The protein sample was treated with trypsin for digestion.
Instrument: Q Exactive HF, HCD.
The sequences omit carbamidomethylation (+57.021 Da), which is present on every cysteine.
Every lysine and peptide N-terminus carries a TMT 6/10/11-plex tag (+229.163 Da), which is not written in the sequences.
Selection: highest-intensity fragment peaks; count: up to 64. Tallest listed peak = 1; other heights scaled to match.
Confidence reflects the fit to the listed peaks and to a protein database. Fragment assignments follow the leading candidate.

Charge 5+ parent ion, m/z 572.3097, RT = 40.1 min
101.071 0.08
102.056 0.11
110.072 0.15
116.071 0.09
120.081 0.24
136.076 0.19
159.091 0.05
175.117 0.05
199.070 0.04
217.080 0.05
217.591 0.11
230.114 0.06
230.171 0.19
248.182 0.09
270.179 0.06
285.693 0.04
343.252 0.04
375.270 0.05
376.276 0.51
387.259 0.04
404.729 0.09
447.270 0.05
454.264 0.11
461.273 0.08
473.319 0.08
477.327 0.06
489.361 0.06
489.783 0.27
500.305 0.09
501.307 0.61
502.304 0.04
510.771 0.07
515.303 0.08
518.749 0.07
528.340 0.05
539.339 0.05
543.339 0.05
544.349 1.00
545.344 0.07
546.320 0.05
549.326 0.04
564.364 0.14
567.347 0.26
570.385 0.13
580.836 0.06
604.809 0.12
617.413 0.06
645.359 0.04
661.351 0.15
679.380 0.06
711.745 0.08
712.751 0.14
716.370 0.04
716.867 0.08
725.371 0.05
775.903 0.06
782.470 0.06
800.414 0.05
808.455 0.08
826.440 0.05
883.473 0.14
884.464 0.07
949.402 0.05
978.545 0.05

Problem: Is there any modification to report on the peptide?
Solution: No reportable modification.

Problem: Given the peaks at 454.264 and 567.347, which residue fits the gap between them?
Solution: The match is leucine or isoleucine (L/I): gap 113.083, residue mass 113.084.

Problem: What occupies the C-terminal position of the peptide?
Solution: Lysine, written K.

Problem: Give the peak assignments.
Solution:
376.28  y1 +K
477.33  y2 +T
564.36  y3 +S
679.38  y4 +D
826.44  y5 +F
883.47  y6 +G
510.77  y7 2+ +H
604.81  y9 2+ +TS
661.35  y10 2+ +I
725.37  y11 2+ +Q
775.90  y12 2+ +T
454.26  b2 +HS
567.35  b3 +L
808.46  b6 +PSG
404.73  b6 2+
461.27  b7 2+ +L
978.55  b8 +G
489.78  b8 2+
546.32  b9 2+ +L
716.37  y11-H2O 2+
716.87  y11-NH3 2+
549.33  b3-H2O
580.84  b10-H2O 2+
645.36  b11-H2O 2+
199.07  internal SE-H2O
217.08  internal SE
230.11  internal TQ
101.07  immonium Q
102.06  immonium E
110.07  immonium H
120.08  immonium F
230.17  intact tag

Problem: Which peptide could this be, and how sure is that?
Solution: HSLPSGLGLSETQITSHGFDSTK (99%)

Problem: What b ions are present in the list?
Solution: b2, b3, b6, b7, b8 and b9.

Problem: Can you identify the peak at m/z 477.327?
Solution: The signal at m/z 477.327 is annotated y2: the last 2 residues (TK), charge 1+.